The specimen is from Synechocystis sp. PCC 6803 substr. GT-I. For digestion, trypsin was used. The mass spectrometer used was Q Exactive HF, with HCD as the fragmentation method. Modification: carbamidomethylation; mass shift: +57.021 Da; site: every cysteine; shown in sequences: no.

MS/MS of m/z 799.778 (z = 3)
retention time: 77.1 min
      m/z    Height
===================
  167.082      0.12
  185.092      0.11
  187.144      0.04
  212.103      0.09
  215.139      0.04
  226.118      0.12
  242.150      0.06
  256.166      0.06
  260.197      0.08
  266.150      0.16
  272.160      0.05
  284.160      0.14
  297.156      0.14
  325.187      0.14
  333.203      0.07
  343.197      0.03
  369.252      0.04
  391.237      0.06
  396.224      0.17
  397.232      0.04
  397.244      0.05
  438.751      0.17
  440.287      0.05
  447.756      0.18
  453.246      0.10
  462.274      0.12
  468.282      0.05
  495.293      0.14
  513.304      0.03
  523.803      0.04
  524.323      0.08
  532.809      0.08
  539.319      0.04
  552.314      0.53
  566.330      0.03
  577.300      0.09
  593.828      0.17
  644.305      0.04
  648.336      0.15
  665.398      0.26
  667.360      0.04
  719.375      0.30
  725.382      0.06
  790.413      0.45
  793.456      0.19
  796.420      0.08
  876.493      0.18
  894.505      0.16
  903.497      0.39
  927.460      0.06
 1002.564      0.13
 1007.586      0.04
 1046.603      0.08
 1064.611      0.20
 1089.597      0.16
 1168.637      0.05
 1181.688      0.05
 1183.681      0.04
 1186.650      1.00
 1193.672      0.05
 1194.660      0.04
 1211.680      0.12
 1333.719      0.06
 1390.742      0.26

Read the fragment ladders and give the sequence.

With m/z 799.778 and charge 3+, the precursor has a neutral mass of 2396.312 Da.

The y series goes from the C-terminus, and its starting value is water plus a proton (19.018):
y2 260.197: +241.179 = a gap consistent with K + L/I
y3 391.237: +131.040 = M
y4 462.274: +71.037 = A
y5 577.300: +115.026 = D
y6 648.336: +71.036 = A
y7 719.375: +71.039 = A
y8 790.413: +71.038 = A
y9 903.497: +113.084 = L/I
y10 1002.564: +99.067 = V
y11 1089.597: +87.033 = S
y12 1186.650: +97.053 = P
y13 1333.719: +147.069 = F
y14 1390.742: +57.023 = G
MH+ minus the last y ion: 1006.58 = a stretch of undetermined residues

Starting from a proton (1.007), the b series reads from the N-terminus:
b2 226.118: +225.111 = a gap consistent with P + Q
b3 297.156: +71.038 = A
b4 396.224: +99.068 = V
b5 453.246: +57.022 = G
b6 552.314: +99.068 = V
b7 665.398: +113.084 = L/I
b8 793.456: +128.058 = Q
b9 894.505: +101.049 = T
b10 1007.586: +113.081 = L/I
b11 1064.611: +57.025 = G
b12 1211.680: +147.069 = F

Sequence with mass gaps: [gap 225.111]AVGVLQTLGFPSVLAAADAM[gap 241.179]. Any L could be I.

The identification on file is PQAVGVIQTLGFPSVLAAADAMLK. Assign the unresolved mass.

- PQ: calculated 225.111, observed 225.111
- LK: calculated 241.179, observed 241.179
Calculated mass 2396.314 Da; observed 2396.312 Da.

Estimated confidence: firm, 99%
Peaks accounted for:
167.082,int(PS-H2O)
185.092,int(PS)
187.144,int(TL-CO)
215.139,int(TL)
226.118,b2
242.150,int(IQ)
256.166,int(VGV)
260.197,y2
266.150,int(PSV-H2O)
272.160,int(TLG)
284.160,int(PSV)
297.156,b3
325.187,int(IQT-H2O)
343.197,int(IQT)
369.252,int(VGVI)
391.237,y3
396.224,b4
397.244,int(PSVL)
453.246,b5
462.274,y4
468.282,int(PSVLA)
524.323,a6
539.319,int(PSVLAA)
552.314,b6
577.300,y5
593.828,y12 2+
648.336,y6
665.398,b7
667.360,y13 2+
719.375,y7
790.413,y8
793.456,b8
876.493,b9-H2O
894.505,b9
903.497,y9
1002.564,y10
1007.586,b10
1046.603,b11-H2O
1064.611,b11
1089.597,y11
1168.637,y12-H2O
1183.681,a12
1186.650,y12
1193.672,b12-H2O
1194.660,b12-NH3
1211.680,b12
1333.719,y13
1390.742,y14